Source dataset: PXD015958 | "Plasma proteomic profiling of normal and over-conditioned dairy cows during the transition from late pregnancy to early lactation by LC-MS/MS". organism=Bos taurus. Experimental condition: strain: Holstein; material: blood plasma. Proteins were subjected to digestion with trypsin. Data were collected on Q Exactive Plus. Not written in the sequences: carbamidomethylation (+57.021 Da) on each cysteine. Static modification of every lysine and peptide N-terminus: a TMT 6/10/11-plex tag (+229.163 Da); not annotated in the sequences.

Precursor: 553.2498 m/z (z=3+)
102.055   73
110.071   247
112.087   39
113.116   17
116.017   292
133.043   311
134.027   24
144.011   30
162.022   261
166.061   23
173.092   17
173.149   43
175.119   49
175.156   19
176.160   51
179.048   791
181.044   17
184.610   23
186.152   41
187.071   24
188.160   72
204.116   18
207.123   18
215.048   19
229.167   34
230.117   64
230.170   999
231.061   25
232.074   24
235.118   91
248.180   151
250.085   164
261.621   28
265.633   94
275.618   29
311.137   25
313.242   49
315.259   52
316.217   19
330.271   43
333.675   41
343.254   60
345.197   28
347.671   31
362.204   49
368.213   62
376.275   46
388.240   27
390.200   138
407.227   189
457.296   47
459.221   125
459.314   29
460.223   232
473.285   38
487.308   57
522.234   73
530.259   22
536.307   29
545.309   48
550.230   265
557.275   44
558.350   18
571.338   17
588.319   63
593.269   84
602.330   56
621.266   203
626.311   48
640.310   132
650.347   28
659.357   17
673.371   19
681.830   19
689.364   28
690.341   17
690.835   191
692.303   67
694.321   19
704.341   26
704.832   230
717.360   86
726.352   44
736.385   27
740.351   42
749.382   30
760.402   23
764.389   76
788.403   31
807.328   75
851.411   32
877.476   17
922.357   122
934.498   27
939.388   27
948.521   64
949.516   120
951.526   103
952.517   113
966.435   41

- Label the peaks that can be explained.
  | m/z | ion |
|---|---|
| 179.048 | y1 |
| 250.085 | y2 |
| 736.385 | y4 |
| 851.411 | y5 |
| 966.435 | y6 |
| 390.200 | b1 |
| 550.230 | b2 |
| 621.266 | b3 |
| 692.303 | b4 |
| 807.328 | b5 |
| 922.357 | b6 |
| 640.310 | b7++ |
| 704.832 | b8++ |
| 740.351 | b9++ |
| 232.074 | y2-H2O |
| 362.204 | a1 |
| 522.234 | a2 |
| 593.269 | a3 |
| 588.319 | int DDK |
| 602.330 | int DKE |
| 659.357 | int ADDK |
| 673.371 | int DKEA |
| 717.360 | int DDKE |
| 102.055 | E immonium |
| 133.043 | C(cam) immonium |
| 230.170 | tag ion |

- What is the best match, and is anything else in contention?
  CCAADDKEAC (confidence 99%)